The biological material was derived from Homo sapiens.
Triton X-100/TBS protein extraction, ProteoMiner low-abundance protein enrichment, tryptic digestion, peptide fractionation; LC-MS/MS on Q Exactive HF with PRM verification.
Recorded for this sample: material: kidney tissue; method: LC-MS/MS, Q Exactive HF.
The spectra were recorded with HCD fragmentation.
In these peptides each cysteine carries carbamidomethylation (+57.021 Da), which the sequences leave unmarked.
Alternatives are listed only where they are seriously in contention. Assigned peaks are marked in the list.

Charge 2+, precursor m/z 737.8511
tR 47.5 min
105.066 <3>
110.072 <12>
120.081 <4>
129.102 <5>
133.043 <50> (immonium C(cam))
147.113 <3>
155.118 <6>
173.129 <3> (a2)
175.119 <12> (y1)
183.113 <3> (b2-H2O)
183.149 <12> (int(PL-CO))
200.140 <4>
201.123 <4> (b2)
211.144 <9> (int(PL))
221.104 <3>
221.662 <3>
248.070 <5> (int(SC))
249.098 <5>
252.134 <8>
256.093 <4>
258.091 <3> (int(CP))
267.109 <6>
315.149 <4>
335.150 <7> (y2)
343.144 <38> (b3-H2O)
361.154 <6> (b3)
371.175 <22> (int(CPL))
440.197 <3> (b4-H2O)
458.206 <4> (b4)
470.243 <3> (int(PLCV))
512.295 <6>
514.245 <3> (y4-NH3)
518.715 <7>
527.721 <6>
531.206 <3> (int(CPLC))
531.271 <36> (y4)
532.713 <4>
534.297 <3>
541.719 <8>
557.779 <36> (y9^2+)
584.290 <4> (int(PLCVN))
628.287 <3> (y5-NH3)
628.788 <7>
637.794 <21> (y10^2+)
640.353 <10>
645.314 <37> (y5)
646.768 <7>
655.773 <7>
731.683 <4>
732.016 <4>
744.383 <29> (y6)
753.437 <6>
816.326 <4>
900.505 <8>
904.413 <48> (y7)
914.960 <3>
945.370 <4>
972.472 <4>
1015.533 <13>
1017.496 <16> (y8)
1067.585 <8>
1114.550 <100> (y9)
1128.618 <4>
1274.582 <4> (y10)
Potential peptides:
* LSCPLCVNPVCR | 0.99
PTMs: only the fixed ones
Elemental formula: C60H103N19O18S3
Bond coverage: 9 of 11
From protein: Ferrochelatase, mitochondrial (FECH, P22830)